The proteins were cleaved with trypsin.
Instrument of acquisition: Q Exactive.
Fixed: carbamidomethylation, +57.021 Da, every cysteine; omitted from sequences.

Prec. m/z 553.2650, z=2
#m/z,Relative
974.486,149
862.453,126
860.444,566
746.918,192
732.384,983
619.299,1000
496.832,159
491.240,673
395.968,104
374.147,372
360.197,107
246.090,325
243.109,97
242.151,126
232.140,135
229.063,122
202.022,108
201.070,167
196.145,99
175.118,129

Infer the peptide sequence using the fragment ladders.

A neutral mass of 1104.515 Da follows from the precursor at m/z 553.2650 with charge 2+.

y series, read from the C-terminus, starting from water plus a proton (19.018):
y1 175.118: +156.100 = R
y2 232.140: +57.022 = G
y3 360.197: +128.057 = Q
y4 491.240: +131.043 = M
y5 619.299: +128.059 = Q
y6 732.384: +113.085 = L/I
y7 860.444: +128.060 = Q
y8 974.486: +114.042 = N
From the last y ion to the whole peptide (MH+): 131.04 = M

b series, read from the N-terminus, starting from a proton (1.007):
b2 246.090: +245.083 = a gap that could be M + N
b3 374.147: +128.057 = Q

Result: MNQIQMQGR, 1104.517 Da (calculated). The mass differences alone cannot distinguish L from I.

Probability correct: 99%
Annotation:
y1	175.118
y2	232.140
y3	360.197
y4	491.240
y5	619.299
y6	732.384
y7	860.444
y8	974.486
b2	246.090
b3	374.147
b2-NH3	229.063
int(QI)	242.151
int(NQ)	243.109